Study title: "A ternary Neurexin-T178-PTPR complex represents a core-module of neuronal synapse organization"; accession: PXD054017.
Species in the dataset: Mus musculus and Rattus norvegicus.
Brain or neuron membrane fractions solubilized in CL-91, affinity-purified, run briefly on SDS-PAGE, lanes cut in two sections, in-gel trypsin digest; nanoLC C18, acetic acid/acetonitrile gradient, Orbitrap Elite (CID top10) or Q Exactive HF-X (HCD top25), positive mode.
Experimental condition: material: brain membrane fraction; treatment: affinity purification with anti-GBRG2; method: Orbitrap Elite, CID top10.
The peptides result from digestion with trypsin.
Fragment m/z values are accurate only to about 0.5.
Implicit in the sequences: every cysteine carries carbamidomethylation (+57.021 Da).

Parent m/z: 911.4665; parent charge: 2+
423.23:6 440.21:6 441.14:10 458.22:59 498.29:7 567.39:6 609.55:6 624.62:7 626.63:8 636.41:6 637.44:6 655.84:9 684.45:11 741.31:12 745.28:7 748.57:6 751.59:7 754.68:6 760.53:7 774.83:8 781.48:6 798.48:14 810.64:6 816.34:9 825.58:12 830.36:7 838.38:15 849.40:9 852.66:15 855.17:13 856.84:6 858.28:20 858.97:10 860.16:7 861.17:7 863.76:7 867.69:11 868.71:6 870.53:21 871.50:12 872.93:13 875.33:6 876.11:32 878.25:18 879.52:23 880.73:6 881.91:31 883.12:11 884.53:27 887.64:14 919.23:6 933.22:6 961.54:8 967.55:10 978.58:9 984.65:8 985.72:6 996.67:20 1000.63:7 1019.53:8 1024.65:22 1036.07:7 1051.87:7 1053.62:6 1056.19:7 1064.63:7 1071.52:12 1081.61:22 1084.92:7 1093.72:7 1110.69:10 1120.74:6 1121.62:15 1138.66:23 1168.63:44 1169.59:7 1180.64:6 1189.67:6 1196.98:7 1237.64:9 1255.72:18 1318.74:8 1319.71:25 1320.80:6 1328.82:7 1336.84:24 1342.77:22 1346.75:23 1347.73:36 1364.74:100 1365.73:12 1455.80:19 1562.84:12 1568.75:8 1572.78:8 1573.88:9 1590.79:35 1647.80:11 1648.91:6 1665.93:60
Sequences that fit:
1. RPLLSSPSWGGPEPEGR (99%)
Calculated monoisotopic mass: 1820.9169 Da | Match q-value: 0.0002 | Precursor neutral mass: 1820.918 Da | Order not fixed by the main ion series: P12-E13, P14-E15
Peak assignments: {"440.21": "y4-H2O", "458.22": "y4", "567.39": "b5", "636.41": "b6-H2O", "637.44": "b6-NH3", "684.45": "y6", "741.31": "y7", "751.59": "b7", "781.48": "y8-NH3", "798.48": "y8", "810.64": "a8", "984.65": "y9", "985.72": "y9 isotope", "996.67": "a9", "1024.65": "b9", "1064.63": "b10-NH3", "1071.52": "y10", "1081.61": "b10", "1110.69": "a11", "1120.74": "b11-H2O", "1121.62": "b11-NH3", "1138.66": "b11", "1168.63": "y11", "1169.59": "y11 isotope", "1237.64": "y12-H2O", "1255.72": "y12", "1342.77": "y13", "1346.75": "b13-H2O", "1347.73": "b13-NH3", "1364.74": "b13", "1365.73": "b13 isotope", "1455.80": "y14", "1562.84": "a15", "1568.75": "y15", "1572.78": "b15-H2O", "1573.88": "b15-NH3", "1590.79": "b15", "1647.80": "b16", "1665.93": "y16"}